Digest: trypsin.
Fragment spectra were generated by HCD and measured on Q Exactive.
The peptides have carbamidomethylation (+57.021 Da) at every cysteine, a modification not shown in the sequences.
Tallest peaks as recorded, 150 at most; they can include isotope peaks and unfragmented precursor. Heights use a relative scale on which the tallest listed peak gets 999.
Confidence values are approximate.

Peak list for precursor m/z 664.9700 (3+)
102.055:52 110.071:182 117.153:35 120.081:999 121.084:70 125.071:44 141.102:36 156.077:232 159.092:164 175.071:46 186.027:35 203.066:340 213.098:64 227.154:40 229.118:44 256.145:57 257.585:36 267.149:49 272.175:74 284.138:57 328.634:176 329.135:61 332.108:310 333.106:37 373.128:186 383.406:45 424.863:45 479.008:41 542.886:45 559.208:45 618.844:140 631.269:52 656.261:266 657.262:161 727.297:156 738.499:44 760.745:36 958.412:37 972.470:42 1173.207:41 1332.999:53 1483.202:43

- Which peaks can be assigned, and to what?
  immonium E at 102.055, immonium H at 110.071, immonium F at 120.081, immonium F isotope at 121.084, y1 at 156.077, immonium W at 159.092, a2 at 175.071, b2 at 203.066, y2 at 213.098, int(VE) at 229.118, int(PW-CO) at 256.145, int(PW) at 284.138, y5^2+ at 328.634, y5^2+ isotope at 329.135, b3 at 332.108, y3 at 373.128, y4 at 559.208, b5 at 631.269, y5 at 656.261, y5 isotope at 657.262, y6 at 727.297, b8 at 972.470

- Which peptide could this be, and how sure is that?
  SDEIWIVEFFAPWCGH [near certain, 99%]

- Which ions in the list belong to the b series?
  b2, b3, b5 and b8.

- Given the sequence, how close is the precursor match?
  Theoretical m/z 664.9698; mass error +0.3 ppm.